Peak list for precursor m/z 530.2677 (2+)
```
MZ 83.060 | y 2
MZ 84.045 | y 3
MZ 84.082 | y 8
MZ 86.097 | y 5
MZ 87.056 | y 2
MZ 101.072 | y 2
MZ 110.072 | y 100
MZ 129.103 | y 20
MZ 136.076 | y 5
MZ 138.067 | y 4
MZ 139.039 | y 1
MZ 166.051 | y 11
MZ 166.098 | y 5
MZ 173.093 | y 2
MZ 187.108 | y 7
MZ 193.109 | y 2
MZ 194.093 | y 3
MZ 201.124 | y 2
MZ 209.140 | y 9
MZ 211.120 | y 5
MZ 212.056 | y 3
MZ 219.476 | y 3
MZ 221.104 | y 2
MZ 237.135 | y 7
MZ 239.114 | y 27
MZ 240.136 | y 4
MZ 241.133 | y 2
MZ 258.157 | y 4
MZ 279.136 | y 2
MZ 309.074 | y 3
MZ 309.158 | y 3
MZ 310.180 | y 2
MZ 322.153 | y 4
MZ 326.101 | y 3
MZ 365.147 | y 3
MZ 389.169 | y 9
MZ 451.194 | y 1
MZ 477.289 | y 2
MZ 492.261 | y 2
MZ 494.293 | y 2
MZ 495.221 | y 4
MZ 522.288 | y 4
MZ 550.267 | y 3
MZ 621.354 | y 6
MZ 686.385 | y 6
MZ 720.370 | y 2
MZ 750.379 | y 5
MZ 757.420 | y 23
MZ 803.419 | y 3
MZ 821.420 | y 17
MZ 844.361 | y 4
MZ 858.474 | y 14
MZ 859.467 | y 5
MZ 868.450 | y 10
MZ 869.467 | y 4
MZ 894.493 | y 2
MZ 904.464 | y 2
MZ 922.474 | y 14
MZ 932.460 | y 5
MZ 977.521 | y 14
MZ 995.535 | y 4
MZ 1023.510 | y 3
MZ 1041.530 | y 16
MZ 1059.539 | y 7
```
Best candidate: HTASILDRM(+15.99)
Conf.: very strong, 99%
Alternative assignments: -
Chemical formula: C43H74N14O15S; Theoretical neutral mass: 1058.5179 Da; Precursor error: +2.8 ppm; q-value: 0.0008; Measured neutral mass: 1058.521 Da
Annotated peaks:
86.097	L/I immonium
110.072	H immonium
166.051	y1
173.093	int TA
201.124	int SI
211.120	a2
221.104	b2-H2O
239.114	b2
258.157	y2-CH4SO
322.153	y2
492.261	b5-H2O
550.267	y4
686.385	y6-CH4SO
720.370	b7-H2O
750.379	y6
757.420	y7-CH4SO
803.419	y7-H2O
821.420	y7
858.474	y8-CH4SO
894.493	b8
904.464	y8-H2O
922.474	y8

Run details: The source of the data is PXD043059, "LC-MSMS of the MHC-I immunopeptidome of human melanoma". Organism(s): Homo sapiens. Recorded for this sample: extract: MHC class I immunoprecipitated peptides. The peptides were not produced by a protease digestion step. Data acquired on orbitrap.